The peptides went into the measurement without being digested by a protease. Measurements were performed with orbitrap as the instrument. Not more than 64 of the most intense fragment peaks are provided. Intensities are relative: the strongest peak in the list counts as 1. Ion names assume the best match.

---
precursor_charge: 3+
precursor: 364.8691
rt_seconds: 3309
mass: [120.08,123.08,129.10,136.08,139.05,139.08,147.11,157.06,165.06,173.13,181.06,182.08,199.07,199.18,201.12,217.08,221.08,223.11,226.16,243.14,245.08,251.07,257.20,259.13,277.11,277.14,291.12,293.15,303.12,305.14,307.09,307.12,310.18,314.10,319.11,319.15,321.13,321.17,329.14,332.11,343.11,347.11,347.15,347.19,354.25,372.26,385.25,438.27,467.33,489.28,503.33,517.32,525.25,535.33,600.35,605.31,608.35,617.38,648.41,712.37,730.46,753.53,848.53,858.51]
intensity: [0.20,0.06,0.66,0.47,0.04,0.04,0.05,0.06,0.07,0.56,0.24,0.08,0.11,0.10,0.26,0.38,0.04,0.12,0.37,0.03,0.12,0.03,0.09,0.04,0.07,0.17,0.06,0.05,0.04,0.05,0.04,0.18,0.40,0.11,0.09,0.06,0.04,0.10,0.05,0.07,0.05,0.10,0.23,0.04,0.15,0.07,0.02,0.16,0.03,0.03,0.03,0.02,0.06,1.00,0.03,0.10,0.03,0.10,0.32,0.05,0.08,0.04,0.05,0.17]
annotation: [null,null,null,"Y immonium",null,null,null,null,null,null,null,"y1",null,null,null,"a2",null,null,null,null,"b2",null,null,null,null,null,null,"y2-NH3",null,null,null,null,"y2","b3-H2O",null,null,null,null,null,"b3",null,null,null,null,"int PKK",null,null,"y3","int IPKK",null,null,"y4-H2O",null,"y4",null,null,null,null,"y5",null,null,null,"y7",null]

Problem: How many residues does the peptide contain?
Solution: 9 residues in total.

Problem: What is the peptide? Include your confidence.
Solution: DESIIPKKY (confident, 99%)

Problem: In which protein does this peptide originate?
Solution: BTB/POZ domain-containing protein 7 (BTBD7, Q9P203), residues 316 to 324.